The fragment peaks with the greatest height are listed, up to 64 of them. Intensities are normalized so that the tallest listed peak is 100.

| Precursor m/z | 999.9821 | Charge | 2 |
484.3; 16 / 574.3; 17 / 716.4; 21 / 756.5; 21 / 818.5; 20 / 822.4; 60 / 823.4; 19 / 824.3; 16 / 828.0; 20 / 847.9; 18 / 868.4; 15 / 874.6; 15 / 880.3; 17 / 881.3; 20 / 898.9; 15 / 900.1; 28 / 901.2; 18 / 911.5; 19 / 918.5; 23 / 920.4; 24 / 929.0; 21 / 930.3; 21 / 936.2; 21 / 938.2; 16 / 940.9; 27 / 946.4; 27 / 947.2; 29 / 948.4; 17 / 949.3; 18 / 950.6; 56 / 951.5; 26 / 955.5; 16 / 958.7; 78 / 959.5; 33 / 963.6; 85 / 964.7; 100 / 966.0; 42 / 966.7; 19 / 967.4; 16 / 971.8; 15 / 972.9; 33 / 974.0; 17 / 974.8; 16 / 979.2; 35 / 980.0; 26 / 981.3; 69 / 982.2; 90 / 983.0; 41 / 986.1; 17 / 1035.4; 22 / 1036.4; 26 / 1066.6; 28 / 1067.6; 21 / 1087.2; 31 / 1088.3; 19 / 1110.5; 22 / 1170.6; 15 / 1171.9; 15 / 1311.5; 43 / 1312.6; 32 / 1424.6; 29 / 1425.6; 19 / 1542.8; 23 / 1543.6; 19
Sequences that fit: no peptide assigned

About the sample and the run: Enzyme used for proteolysis: trypsin. Which fragmentation method? CID. Low-resolution MS/MS; allow 0.5 m/z on fragment masses.